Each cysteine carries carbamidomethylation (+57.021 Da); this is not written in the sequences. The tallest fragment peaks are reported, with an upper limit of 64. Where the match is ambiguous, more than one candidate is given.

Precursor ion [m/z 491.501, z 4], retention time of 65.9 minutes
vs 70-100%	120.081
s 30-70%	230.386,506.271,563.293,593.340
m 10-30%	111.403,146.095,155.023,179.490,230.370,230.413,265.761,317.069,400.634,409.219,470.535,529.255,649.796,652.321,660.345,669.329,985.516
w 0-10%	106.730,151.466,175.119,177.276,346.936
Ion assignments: imm. F 120.081, y(5) 563.293, y(4) 506.271, y(6) 660.345, b(10)++ 529.255, y(3) 409.219, b(12)++ 652.321, y(1) 175.119
Top candidate: DAGREGLRSDVFPGPSFR
ID confidence: 90%
Mods: none
Chemical formula: C85H131N27O27
Monoisotopic mass: 1961.9708 Da
Matched intensity: 49%
Bonds covered: 6 of 17
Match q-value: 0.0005
Protein: SURP and G-patch domain-containing protein 2 (SUGP2, Q8IX01)
Protein's organism: Homo sapiens
Measured neutral mass: 1961.975 Da
Order taken from the database: D1-D10, V11-F12, S16-F17

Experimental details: The sample was sourced from Homo sapiens. Recorded for this sample: strain: HEK293T; material: cells, streptavidin pull-down of biotinylated proteins; treatment: biotin; dose: 500 µM biotin; time: 0.5 h biotin labelling; medium: DMEM with 10% fetal bovine serum. The digestion used trypsin. The instrument in this experiment was LTQ Orbitrap Velos; ions were fragmented by HCD.